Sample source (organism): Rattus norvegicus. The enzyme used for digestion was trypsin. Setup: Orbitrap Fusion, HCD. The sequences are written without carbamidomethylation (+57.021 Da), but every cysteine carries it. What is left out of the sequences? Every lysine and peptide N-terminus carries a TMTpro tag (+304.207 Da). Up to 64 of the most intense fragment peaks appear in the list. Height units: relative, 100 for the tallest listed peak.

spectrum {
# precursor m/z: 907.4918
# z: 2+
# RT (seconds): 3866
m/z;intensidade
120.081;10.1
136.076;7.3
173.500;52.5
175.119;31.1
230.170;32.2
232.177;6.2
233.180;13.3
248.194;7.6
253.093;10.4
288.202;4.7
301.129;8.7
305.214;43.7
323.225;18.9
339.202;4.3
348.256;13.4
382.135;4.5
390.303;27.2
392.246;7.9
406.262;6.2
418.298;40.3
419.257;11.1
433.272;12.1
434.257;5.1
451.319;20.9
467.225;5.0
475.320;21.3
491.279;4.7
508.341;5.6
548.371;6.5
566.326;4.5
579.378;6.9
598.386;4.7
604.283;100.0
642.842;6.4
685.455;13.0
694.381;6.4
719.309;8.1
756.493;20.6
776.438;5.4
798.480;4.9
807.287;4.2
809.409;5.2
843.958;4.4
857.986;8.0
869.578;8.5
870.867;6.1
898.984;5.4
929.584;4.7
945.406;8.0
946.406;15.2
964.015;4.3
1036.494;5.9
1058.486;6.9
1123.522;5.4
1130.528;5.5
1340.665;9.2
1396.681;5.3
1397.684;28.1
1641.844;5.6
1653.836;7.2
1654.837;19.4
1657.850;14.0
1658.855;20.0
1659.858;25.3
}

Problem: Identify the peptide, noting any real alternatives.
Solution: LGPLALPEDHYER
How sure: near certain

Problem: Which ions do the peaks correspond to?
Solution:
imm. Y: 136.076
y(1): 175.119
tag ion: 305.214
internal-GPLA: 339.202
internal-EDH: 382.135
a(1): 390.303
b(1): 418.298
y(3): 467.225
b(2): 475.320
y(4): 604.283
b(4): 685.455
y(5): 719.309
b(5): 756.493
b(6): 869.578
parent-NH3^2+: 898.984
y(7): 945.406
y(8): 1058.486
y(12): 1396.681

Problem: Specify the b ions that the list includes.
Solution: b1, b2, b4, b5 and b6.